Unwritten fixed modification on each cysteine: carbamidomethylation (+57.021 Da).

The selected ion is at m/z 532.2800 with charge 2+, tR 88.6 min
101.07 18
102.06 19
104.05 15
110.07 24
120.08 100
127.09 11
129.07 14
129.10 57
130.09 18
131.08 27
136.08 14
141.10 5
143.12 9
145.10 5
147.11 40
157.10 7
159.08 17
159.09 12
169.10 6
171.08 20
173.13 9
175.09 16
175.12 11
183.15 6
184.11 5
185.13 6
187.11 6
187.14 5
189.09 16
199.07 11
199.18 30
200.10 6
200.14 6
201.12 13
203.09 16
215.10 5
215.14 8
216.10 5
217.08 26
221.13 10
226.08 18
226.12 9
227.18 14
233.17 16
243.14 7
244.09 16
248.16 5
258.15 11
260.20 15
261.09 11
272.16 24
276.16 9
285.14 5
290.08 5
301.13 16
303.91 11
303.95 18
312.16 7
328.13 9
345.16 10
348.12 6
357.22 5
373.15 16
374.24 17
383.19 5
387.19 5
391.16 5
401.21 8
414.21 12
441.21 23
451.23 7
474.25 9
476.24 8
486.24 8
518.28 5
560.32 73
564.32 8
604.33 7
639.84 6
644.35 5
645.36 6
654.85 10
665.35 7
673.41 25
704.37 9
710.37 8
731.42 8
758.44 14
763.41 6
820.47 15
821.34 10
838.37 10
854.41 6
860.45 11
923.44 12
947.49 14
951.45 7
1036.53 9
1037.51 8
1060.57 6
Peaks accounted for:
147.11	y1
260.20	y2
374.24	y3
560.32	y4
673.41	y5
820.47	y6
244.09	b2
391.16	b3
129.10	y1-H2O
130.09	y1-NH3
357.22	y3-NH3
226.08	b2-H2O
373.15	b3-H2O
486.24	b4-H2O
102.06	a1
216.10	a2
414.21	internal IWN
120.08	Imm-F
159.09	Imm-W
Top candidate: ENFIWNLK (confidence 90%)
PTMs: none
Chemical formula: C51H74N12O13
Calculated monoisotopic mass: 1062.5498 Da
Error: -4.1 ppm
Intensity explained: 36%
Backbone bonds with an ion: 6 of 7
Protein match: Hydroxylysine kinase (Hykk, Q5U5V2)
Location: 175-182
Residues whose order the peaks leave open: E1-N2

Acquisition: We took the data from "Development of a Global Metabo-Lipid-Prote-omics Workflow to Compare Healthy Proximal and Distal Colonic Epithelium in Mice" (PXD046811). The biological source of the sample is Mus musculus. The sample: genotype: wild type; health: healthy. Proteolysis was carried out with trypsin. Fragment spectra were generated by HCD and measured on Q Exactive HF-X.